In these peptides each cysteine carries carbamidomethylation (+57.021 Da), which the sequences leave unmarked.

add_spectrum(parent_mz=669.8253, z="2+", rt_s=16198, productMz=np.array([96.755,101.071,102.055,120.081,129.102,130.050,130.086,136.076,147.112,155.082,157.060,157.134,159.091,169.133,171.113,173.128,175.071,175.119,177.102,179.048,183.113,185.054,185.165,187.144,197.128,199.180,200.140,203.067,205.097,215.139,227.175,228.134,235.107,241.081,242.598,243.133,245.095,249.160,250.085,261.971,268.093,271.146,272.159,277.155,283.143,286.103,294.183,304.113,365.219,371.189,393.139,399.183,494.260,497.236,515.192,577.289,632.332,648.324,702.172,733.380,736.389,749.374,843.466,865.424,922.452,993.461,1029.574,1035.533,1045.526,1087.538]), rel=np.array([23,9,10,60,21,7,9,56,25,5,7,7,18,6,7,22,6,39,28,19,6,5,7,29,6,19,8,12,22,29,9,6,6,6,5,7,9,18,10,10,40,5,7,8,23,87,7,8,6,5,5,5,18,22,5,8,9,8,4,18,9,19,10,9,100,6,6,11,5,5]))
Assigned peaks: y1 147.112, y2 294.183, y3 365.219, y4 494.260, y6 736.389, y7 865.424, y8 922.452, y9 1035.533, b2 203.067, b3 304.113, y1-H2O 129.102, y1-NH3 130.086, y2-NH3 277.155, b2-H2O 185.054, b3-H2O 286.103, b4-H2O 399.183, a2 175.071, TLG internal 272.159, immonium E 102.055, immonium F 120.081
Top candidate: DSTLGEIEEAFK
ID confidence: high, 99%
Modifications: none
Formula: C58H91N13O23
Precursor error: +0.7 ppm
Explained intensity: 39%
Bond coverage: 9 of 11
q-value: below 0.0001
Source protein: V-type proton ATPase subunit F (TRIADDRAFT_37267, B3RMB4)
Measured neutral mass: 1337.636 Da
Order taken from the database: D1-S2, I7-E8

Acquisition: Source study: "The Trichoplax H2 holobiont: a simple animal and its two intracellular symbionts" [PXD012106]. Biological source: Trichoplax sp. H2. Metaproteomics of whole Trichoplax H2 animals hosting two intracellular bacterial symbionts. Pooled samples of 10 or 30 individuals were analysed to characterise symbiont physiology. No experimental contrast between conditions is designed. The sample: material: whole animals. Digestion protease: trypsin. Fragmentation: HCD; instrument: Q Exactive.